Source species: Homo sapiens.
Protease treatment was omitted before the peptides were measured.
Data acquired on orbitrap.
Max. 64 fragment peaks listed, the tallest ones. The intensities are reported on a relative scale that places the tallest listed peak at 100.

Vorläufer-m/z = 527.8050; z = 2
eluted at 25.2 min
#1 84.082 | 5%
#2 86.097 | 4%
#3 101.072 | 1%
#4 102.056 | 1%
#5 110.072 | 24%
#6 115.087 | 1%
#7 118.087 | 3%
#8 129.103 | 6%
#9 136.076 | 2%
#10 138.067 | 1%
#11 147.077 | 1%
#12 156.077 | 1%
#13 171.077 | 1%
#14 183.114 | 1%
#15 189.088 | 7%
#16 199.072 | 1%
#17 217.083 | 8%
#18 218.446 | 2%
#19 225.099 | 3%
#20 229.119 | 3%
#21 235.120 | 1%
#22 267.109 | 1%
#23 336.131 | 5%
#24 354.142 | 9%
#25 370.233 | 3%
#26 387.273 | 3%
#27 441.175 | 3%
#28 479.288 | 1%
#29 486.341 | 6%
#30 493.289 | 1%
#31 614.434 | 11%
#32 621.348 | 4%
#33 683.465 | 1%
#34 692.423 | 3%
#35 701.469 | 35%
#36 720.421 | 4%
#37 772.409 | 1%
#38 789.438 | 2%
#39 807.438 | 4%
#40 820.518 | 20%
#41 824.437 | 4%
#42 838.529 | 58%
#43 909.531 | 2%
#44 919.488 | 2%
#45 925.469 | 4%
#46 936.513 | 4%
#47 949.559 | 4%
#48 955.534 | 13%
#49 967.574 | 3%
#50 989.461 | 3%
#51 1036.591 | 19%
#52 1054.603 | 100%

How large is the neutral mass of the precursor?
The value is 1053.595 Da, the product of (m/z − 1.00728) and 2.

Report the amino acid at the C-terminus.
V = valine.

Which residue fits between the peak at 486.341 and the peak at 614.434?
The step is 128.093; lysine (K) has residue mass 128.095 and matches it.

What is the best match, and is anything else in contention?
SEHSKVRLV
Confidence in the match: very high, 99%

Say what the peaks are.
84.082 K-17 immonium | 86.097 L/I immonium | 102.056 E immonium | 110.072 H immonium | 118.087 y1 | 189.088 a2 | 199.072 b2-18 | 217.083 b2 | 225.099 internal HS | 267.109 internal EH | 336.131 b3-18 | 354.142 b3 | 387.273 y3 | 441.175 b4 | 486.341 y4 | 614.434 y5 | 683.465 y6-18 | 701.469 y6 | 820.518 y7-18 | 824.437 b7 | 838.529 y7 | 949.559 y8-18 | 967.574 y8 | 1054.603 prec

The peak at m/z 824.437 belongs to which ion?
The peak at m/z 824.437 is the ion b7, which here means the first 7 residues (SEHSKVR), charge 1+.